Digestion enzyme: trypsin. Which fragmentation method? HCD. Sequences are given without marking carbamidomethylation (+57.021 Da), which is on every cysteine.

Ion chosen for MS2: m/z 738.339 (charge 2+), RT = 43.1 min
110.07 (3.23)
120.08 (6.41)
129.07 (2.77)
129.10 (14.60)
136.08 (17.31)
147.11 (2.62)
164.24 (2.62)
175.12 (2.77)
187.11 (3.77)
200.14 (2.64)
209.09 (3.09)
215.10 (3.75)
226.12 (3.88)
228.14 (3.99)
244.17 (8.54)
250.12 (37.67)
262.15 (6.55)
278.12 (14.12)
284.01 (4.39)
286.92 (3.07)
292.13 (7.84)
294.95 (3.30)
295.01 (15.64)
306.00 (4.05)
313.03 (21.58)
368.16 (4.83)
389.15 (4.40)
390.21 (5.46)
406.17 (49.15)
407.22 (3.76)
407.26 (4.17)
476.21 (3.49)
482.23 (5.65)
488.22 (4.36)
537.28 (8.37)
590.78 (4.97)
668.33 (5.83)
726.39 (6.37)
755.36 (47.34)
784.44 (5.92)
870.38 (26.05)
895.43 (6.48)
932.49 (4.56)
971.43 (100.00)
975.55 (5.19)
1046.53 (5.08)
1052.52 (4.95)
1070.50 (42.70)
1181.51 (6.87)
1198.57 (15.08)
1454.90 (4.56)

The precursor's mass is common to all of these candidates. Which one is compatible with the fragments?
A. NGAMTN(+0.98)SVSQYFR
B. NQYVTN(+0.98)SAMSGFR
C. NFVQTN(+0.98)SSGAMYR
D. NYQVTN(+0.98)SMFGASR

It's D: NYQVTN(+0.98)SMFGASR. Ion matches (b and y): 1 for A, 7 for B, 1 for C and 12 for D.

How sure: confident
Identified fragments: 971.43 [y9], 406.17 [b3], 755.36 [y7], 1070.50 [y10], 250.12 [a2], 870.38 [y8], 136.08 [imm(Y)], 1198.57 [y11], 278.12 [b2], 537.28 [y5], 292.13 [int. YQ], 262.15 [y2], 120.08 [imm(F)], 668.33 [y6], 390.21 [y4], 590.78 [y11-H2O²⁺], 389.15 [b3-NH3], 488.22 [b4-NH3], 228.14 [int. QV], 129.07 [int. GA], 175.12 [y1], 200.14 [int. QV-CO]